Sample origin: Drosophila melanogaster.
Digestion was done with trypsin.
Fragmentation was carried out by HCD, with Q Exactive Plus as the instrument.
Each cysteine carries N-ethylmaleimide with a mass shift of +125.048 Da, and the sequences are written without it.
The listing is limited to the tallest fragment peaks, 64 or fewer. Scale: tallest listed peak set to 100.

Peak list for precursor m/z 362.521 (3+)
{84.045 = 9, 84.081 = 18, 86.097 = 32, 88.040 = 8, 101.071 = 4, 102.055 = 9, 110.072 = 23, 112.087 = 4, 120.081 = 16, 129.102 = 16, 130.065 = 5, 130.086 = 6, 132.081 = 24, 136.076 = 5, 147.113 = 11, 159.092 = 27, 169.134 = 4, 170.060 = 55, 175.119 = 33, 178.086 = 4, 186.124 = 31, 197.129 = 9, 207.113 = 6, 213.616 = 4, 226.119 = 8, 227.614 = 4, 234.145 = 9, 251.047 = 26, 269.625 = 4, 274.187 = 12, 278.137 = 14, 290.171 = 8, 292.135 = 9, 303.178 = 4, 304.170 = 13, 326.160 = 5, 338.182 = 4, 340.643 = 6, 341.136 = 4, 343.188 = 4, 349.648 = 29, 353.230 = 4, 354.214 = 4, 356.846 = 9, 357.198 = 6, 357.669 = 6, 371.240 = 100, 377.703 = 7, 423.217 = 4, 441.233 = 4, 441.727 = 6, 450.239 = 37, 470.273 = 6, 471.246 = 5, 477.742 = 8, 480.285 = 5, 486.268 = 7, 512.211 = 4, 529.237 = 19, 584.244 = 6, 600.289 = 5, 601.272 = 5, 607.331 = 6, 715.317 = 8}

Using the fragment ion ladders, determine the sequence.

Precursor m/z 362.521 at 3+ works out to 1084.541 Da neutral mass.

Series: y; read from: C-terminus; start: water plus a proton (19.018):
y1 175.119: +156.101 = R
y2 274.187: +99.068 = V
y3 371.240: +97.053 = P
y4 486.268: +115.028 = D
What remains between the final y ion and the whole peptide (MH+)? 599.28 = residues left unassigned

Beginning at a proton (1.007), read the b ions from the N-terminus:
b2 343.188: +342.181 = a mass that would fit R + W
b3 471.246: +128.058 = Q
b4 600.289: +129.043 = E
b5 715.317: +115.028 = D
MH+ - H2O - last b ion: 352.22 = residues left unassigned

These steps get as far as (342.181 Da)QEDPVR, leaving the gaps open.

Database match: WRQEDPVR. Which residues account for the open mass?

Gap 342.181 -> WR (342.180)
Total: 1084.541 Da calculated, 1084.541 Da from the precursor.

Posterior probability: 99%
Assigned peaks:
84.045  E-H2O immonium
88.040  D immonium
101.071  Q immonium
102.055  E immonium
112.087  R-NH3 immonium
159.092  W immonium
169.134  PV-CO internal
175.119  y1
186.124  y3(2+)
197.129  PV internal
227.614  b3-NH3(2+)
274.187  y2
292.135  b4-NH3(2+)
326.160  b2-NH3
343.188  b2
349.648  b5-NH3(2+)
353.230  y3-H2O
354.214  y3-NH3
356.846  prec-NH3(3+)
371.240  y3
441.233  y7-H2O(2+)
441.727  y7-NH3(2+)
450.239  y7(2+)
471.246  b3
486.268  y4
529.237  RQED internal
600.289  b4
715.317  b5